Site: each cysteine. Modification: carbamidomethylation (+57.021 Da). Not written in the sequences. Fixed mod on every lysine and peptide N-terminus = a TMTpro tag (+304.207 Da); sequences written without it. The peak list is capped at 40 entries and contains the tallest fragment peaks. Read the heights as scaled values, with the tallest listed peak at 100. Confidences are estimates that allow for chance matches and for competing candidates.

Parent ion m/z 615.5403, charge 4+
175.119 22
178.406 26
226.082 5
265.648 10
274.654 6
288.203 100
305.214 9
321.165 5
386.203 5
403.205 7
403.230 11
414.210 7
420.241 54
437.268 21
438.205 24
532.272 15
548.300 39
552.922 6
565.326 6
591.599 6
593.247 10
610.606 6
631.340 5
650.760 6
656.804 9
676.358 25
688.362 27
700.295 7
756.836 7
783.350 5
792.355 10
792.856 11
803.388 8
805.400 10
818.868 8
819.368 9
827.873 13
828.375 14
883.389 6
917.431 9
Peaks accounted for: y1 175.119, y2 288.203, tag ion 305.214, y3-NH3 386.203, y3 403.230, b1 420.241, y4 532.272, b2 548.300, y5 631.340, y11++ 650.760, b3 676.358, y6 688.362, y12++ 700.295, y13++ 756.836, y14-H2O++ 783.350, y14++ 792.355, y14++ 13C 792.856, y7 803.388, b4 805.400, y15-H2O++ 818.868, y15-NH3++ 819.368, y15++ 827.873, y15++ 13C 828.375, y16-H2O++ 883.389, y8 917.431
First choice: DQQEAALVDMVNDGVEDLR with a calcium ion in place of two protons (+37.947 Da); the site is not settled
Estimated confidence: 0.90
From protein: Glutathione S-transferase P (GSTP1, P09211)
Protein positions: 83-101
Species: Homo sapiens
Measured neutral mass: 2458.132 Da

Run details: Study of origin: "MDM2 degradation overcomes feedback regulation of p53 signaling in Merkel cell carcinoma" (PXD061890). The sample was prepared from Homo sapiens. The protein sample was treated with trypsin for digestion. Spectra were recorded on Orbitrap Fusion Lumos using HCD fragmentation.